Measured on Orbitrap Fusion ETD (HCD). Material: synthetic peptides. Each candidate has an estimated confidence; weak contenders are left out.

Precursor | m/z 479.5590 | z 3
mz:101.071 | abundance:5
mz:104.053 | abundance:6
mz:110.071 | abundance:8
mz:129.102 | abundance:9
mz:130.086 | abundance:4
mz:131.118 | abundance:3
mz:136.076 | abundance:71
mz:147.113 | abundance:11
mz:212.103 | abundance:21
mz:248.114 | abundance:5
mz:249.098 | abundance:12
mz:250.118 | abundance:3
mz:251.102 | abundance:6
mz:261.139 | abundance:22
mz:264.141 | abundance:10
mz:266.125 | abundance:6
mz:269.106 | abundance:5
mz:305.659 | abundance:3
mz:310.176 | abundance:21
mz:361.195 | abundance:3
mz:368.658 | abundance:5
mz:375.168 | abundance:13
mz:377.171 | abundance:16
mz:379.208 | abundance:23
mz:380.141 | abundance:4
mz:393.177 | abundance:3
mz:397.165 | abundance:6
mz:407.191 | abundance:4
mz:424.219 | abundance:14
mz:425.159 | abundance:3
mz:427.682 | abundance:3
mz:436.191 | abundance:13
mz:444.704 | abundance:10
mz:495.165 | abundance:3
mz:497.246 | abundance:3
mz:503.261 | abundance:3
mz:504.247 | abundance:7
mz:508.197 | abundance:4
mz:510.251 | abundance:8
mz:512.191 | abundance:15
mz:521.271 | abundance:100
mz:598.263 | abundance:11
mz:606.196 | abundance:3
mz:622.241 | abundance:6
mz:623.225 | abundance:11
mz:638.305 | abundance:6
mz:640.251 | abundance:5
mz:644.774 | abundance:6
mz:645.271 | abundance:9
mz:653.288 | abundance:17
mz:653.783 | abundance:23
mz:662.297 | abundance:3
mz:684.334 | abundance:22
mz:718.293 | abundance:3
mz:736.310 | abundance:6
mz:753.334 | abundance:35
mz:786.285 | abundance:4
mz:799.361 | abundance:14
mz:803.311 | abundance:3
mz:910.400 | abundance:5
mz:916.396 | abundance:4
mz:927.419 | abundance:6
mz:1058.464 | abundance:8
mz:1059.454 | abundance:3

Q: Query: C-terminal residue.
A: Lysine (K)

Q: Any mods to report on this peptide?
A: No, there is none to report.

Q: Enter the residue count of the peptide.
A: A total of 11 residues.

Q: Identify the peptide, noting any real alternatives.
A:
- LQHMQDYPNYK (confidence 0.99)

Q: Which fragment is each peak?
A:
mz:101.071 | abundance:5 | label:imm Q
mz:104.053 | abundance:6 | label:imm M
mz:110.071 | abundance:8 | label:imm H
mz:129.102 | abundance:9 | label:y1-H2O
mz:130.086 | abundance:4 | label:y1-NH3
mz:131.118 | abundance:3 | label:?
mz:136.076 | abundance:71 | label:imm Y
mz:147.113 | abundance:11 | label:y1
mz:212.103 | abundance:21 | label:int(PN)
mz:248.114 | abundance:5 | label:?
mz:249.098 | abundance:12 | label:?
mz:250.118 | abundance:3 | label:?
mz:251.102 | abundance:6 | label:?
mz:261.139 | abundance:22 | label:y4++
mz:264.141 | abundance:10 | label:?
mz:266.125 | abundance:6 | label:int(QH)
mz:269.106 | abundance:5 | label:int(HM)
mz:305.659 | abundance:3 | label:?
mz:310.176 | abundance:21 | label:y2
mz:361.195 | abundance:3 | label:b3-H2O
mz:368.658 | abundance:5 | label:b6-NH3++
mz:375.168 | abundance:13 | label:int(YPN)
mz:377.171 | abundance:16 | label:b6++
mz:379.208 | abundance:23 | label:b3
mz:380.141 | abundance:4 | label:?
mz:393.177 | abundance:3 | label:?
mz:397.165 | abundance:6 | label:int(QHM)
mz:407.191 | abundance:4 | label:y3-NH3
mz:424.219 | abundance:14 | label:y3
mz:425.159 | abundance:3 | label:?
mz:427.682 | abundance:3 | label:?
mz:436.191 | abundance:13 | label:?
mz:444.704 | abundance:10 | label:?
mz:495.165 | abundance:3 | label:?
mz:497.246 | abundance:3 | label:?
mz:503.261 | abundance:3 | label:y4-H2O
mz:504.247 | abundance:7 | label:y4-NH3
mz:508.197 | abundance:4 | label:?
mz:510.251 | abundance:8 | label:b4
mz:512.191 | abundance:15 | label:int(HMQD)
mz:521.271 | abundance:100 | label:y4
mz:598.263 | abundance:11 | label:y9++
mz:606.196 | abundance:3 | label:?
mz:622.241 | abundance:6 | label:?
mz:623.225 | abundance:11 | label:?
mz:638.305 | abundance:6 | label:b5
mz:640.251 | abundance:5 | label:?
mz:644.774 | abundance:6 | label:?
mz:645.271 | abundance:9 | label:?
mz:653.288 | abundance:17 | label:y10-H2O++
mz:653.783 | abundance:23 | label:y10-NH3++
mz:662.297 | abundance:3 | label:y10++
mz:684.334 | abundance:22 | label:y5
mz:718.293 | abundance:3 | label:?
mz:736.310 | abundance:6 | label:b6-NH3
mz:753.334 | abundance:35 | label:b6
mz:786.285 | abundance:4 | label:?
mz:799.361 | abundance:14 | label:y6
mz:803.311 | abundance:3 | label:?
mz:910.400 | abundance:5 | label:y7-NH3
mz:916.396 | abundance:4 | label:b7
mz:927.419 | abundance:6 | label:y7
mz:1058.464 | abundance:8 | label:y8
mz:1059.454 | abundance:3 | label:y8 isotope